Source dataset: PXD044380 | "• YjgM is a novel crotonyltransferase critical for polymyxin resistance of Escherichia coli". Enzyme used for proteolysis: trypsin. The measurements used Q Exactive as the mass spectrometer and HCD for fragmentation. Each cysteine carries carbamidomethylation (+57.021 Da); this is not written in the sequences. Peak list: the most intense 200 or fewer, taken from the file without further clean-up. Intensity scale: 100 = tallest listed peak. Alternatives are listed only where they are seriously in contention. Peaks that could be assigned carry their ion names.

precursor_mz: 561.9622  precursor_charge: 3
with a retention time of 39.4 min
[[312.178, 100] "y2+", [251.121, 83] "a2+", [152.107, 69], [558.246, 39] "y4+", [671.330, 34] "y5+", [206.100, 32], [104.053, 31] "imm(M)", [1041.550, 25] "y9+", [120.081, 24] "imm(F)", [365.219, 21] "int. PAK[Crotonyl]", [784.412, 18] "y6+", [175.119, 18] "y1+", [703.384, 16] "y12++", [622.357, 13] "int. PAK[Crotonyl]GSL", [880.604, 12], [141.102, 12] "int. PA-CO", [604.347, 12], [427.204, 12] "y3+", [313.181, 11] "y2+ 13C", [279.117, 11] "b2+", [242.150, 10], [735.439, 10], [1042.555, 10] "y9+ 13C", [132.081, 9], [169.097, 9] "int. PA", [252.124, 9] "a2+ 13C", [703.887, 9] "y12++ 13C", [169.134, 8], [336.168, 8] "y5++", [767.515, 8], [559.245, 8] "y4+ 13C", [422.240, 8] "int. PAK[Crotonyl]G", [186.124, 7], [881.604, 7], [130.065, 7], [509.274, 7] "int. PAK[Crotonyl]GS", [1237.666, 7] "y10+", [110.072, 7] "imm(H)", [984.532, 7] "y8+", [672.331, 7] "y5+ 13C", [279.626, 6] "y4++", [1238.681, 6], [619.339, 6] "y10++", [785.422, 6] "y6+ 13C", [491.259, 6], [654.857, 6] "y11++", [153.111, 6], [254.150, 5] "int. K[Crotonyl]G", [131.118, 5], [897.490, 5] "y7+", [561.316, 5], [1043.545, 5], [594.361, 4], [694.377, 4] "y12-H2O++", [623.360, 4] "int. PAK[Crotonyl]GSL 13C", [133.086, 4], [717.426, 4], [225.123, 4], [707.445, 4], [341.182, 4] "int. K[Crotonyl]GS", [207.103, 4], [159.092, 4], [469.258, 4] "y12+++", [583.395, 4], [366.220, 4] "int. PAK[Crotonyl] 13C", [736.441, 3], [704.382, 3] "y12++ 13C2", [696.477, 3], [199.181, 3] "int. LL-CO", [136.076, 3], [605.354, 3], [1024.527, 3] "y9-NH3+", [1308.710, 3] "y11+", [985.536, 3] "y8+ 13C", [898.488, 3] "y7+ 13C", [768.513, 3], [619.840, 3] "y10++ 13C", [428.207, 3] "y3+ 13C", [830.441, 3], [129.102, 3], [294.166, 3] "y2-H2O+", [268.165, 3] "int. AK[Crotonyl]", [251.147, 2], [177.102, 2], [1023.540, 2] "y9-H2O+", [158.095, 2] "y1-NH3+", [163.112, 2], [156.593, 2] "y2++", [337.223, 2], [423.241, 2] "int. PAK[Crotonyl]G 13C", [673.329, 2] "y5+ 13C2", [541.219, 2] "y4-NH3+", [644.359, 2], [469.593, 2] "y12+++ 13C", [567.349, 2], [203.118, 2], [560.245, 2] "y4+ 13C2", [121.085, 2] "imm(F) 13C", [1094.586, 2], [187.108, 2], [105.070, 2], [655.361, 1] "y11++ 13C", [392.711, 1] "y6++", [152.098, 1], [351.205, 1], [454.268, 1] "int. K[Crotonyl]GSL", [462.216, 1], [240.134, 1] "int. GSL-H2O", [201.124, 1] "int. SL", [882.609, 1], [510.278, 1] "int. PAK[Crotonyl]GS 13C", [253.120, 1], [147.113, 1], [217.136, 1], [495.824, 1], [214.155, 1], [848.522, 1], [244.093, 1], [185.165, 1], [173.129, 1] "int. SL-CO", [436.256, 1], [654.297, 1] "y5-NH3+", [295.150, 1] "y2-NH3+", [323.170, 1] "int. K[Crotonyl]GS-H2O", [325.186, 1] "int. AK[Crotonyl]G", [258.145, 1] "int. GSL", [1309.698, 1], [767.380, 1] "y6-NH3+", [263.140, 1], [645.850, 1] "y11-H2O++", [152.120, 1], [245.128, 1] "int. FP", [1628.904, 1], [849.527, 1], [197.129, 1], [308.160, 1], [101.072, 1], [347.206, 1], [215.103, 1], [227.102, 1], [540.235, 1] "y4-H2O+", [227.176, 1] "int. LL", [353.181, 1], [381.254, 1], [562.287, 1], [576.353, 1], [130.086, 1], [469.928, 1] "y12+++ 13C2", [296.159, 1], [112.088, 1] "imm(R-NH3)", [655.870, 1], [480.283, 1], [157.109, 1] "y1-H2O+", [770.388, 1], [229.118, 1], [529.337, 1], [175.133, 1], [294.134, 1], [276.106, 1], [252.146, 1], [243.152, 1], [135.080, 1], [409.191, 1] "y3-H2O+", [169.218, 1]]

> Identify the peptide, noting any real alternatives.
MFPAK[Crotonyl]GSLLIMDHR, probability 99%